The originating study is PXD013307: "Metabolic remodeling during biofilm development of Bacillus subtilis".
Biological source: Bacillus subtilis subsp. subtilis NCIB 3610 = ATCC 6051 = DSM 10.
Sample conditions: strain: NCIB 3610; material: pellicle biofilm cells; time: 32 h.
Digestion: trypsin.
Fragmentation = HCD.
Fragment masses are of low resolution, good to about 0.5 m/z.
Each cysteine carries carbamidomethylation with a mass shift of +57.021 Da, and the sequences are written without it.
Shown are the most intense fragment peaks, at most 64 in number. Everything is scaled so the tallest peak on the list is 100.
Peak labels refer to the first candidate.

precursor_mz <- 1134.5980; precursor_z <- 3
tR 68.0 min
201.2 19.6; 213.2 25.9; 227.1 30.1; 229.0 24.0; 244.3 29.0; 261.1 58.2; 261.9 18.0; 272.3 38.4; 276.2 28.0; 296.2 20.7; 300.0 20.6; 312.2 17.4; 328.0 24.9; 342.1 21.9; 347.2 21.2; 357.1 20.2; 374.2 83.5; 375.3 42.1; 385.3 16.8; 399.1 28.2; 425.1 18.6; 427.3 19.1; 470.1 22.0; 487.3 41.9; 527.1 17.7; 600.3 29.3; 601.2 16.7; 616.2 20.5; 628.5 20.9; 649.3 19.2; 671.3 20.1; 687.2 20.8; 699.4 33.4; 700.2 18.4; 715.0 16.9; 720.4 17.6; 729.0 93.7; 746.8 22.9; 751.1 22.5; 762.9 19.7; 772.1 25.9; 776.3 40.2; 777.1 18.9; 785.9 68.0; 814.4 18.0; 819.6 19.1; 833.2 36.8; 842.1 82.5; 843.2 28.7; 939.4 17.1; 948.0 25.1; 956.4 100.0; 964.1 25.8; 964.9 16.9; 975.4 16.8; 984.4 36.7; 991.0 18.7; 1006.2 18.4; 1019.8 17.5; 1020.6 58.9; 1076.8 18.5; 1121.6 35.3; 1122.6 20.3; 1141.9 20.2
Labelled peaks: 201.2 is b2, 244.3 is y4(2+), 261.1 is y2, 296.2 is b3-H2O, 374.2 is y3, 487.3 is y4, 600.3 is y5, 671.3 is b12(2+), 699.4 is y6, 700.2 is y6 isotope, 729.0 is b13(2+), 776.3 is b14-H2O(2+), 785.9 is b14(2+), 814.4 is y7, 842.1 is b15(2+), 956.4 is b17(2+), 1076.8 is b19(2+), 1121.6 is y9, 1122.6 is y9 isotope
First choice: EALGEKDEREIADLLIDQIEFCDVLILNK
P(correct): 90%
Formula: C149H245N37O51S; Calculated mass: 3400.7436 Da; Precursor mass error: +8.4 ppm; Explained intensity: 44%; Bonds covered: 14 of 28; Protein match: Zinc chaperone YciC (yciC, P94400); Protein positions: 156-184; Order not shown by the fragments: E1-A2, L3-A12, I16-D17, Q18-I19, F21-C22, N28-K29